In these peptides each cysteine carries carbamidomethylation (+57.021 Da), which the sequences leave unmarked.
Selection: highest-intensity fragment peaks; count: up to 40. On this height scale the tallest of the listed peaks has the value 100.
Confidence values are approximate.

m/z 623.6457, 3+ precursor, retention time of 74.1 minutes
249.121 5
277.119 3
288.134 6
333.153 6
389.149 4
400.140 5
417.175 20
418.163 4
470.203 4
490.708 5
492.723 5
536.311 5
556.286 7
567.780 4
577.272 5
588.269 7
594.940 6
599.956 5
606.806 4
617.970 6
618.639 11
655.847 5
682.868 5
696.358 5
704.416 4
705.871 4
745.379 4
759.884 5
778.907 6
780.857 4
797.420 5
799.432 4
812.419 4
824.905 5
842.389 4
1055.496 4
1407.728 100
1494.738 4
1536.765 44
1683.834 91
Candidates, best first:
1. ANFEPVREEFNELFK | confident
Modifications: none
Molecular formula: C86H125N21O26
Backbone bonds with an ion: 7 of 14
Neutral mass: 1867.915 Da
Residues the ladder does not order: A1-N2, V6-R7, F10-N11, E12-K15
Assignments: 536.311 y4 | 797.420 y6 | 1055.496 y8 | 655.847 y10^2+ | 1407.728 y11 | 1536.765 y12 | 1683.834 y13 | 333.153 b3 | 759.884 y12-H2O^2+ | 617.970 prec-NH3^3+ | 277.119 int. FE

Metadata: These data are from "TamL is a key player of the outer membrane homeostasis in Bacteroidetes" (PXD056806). The sample was sourced from Flavobacterium johnsoniae. Proteins were subjected to digestion with trypsin. The instrument used was timsTOF Pro.